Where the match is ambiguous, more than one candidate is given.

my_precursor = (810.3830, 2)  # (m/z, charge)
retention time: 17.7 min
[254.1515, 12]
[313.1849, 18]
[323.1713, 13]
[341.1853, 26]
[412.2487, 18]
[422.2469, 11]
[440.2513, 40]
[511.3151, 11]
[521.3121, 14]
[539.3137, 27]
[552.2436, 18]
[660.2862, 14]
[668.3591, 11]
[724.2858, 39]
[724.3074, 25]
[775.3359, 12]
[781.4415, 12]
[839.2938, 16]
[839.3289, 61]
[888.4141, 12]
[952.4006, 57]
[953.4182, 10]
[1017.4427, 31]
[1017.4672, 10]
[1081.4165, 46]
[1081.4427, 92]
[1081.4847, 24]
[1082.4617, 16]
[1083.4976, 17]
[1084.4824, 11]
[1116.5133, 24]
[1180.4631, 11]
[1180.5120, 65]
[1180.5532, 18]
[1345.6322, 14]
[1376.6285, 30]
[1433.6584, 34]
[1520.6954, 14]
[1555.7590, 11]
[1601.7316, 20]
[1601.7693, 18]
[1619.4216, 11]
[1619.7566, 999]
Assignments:
552.24,y(4)+
724.29,y(6)+
839.33,y(7)+
952.40,y(8)+
1081.44,y(9)+
1180.51,y(10)+
1376.63,y(12)+
1433.66,y(13)+
1520.70,y(14)+
341.19,b(4)+
440.25,b(5)+
539.31,b(6)+
668.36,b(7)+
781.44,b(8)+
1017.44,y(9)-CH4SO+
1116.51,y(10)-CH4SO+
323.17,b(4)-H2O+
422.25,b(5)-H2O+
521.31,b(6)-H2O+
313.18,a(4)+
1619.76,precursor+
254.15,internal GPV
Plausible peptides: {"VSGPVVELDGDEM(+15.99)TR": "confident, 99%"}
PTMs: oxidation on M13
Theoretical neutral mass: 1618.7509 Da
Precursor mass error: +0.4 ppm
Intensity explained: 83%
Observed mass: 1618.751 Da
Order not shown by the fragments: G10-D11, E12-R15

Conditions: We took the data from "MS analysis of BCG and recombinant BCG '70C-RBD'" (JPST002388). Sample details: organism: Mycobacterium bovis BCG; medium: Sauton medium; extract: SDS-PAGE gel band, in-gel trypsin digest. Proteolytic enzyme: trypsin. The peptides were measured on TripleTOF 5600.